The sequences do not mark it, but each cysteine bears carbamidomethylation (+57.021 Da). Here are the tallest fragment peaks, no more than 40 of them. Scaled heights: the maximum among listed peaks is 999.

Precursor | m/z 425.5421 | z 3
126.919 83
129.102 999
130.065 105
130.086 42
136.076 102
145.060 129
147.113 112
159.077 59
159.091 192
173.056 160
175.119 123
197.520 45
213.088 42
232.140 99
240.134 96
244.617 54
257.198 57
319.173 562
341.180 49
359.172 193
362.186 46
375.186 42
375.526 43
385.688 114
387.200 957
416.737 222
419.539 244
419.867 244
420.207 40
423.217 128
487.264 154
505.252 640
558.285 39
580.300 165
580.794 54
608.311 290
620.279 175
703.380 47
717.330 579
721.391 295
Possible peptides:
1. DGEKKPDWSGR | 99%
Molecular formula: C54H83N17O19
Precursor error: -0.5 ppm
Intensity explained: 65%
Cleavages seen: 10 of 10
Protein: Reticulocyte-binding protein 2-like a (AWC38_SpisGene16895, A0A2B4RPI5)
Observed mass: 1273.604 Da
Residues the ladder does not order: none
Annotated peaks:
145.06,a2
159.09,W immonium
173.06,b2
175.12,y1
213.09,internal PD
232.14,y2
244.62,y4-NH3++
257.20,internal KK
319.17,y3
341.18,internal KPD
359.17,y6++
385.69,b7++
387.20,y10+++
419.54,parent-H2O+++
419.87,parent-NH3+++
423.22,y7++
487.26,y8++
505.25,y4
558.29,b5
580.30,y10++
620.28,y5
717.33,y6

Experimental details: Source organism: Stylophora pistillata. The sample: material: whole body tissue; treatment: seawater pCO2 ~940 ppm; time: 62 days; medium: seawater at 28 C; method: Q Exactive HF, label-free. The sample was digested using trypsin. MS2 fragmentation method: HCD.